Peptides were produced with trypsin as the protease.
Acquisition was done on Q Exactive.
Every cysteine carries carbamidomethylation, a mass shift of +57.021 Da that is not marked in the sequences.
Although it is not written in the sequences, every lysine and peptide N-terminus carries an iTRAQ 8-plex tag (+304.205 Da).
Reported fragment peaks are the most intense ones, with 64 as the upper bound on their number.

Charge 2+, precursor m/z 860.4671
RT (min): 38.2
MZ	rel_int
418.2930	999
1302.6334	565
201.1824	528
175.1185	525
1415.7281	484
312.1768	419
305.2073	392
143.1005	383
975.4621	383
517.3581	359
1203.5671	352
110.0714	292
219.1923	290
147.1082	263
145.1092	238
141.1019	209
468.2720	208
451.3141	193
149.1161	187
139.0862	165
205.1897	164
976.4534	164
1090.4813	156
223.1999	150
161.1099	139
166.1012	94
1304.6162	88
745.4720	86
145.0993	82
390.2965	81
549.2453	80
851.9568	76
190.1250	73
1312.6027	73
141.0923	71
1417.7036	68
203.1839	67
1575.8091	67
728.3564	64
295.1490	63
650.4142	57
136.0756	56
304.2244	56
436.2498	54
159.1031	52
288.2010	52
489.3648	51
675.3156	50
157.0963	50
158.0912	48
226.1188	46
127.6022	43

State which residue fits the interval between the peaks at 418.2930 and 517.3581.
The two peaks differ by 99.0651; this matches valine (V), residue mass 99.0684.

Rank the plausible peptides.
IVLDNSVFSEHR (99%)

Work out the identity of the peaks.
{"immonium H": 110.0714, "y1-NH3": 158.0912, "y1": 175.1185, "y2-NH3": 295.1490, "y2": 312.1768, "a1": 390.2965, "b1": 418.2930, "a2": 489.3648, "b2": 517.3581, "y5": 675.3156, "b4": 745.4720, "parent-NH3(2+)": 851.9568, "y8": 975.4621, "y9": 1090.4813, "y10": 1203.5671, "y11": 1302.6334}

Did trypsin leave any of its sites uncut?
It has none.

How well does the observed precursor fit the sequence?
The theoretical value, m/z 860.4702, yields a relative error of -3.6 ppm.

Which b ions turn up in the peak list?
b1, b2 and b4.

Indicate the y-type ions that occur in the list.
y1, y2, y5, y8, y9, y10 and y11.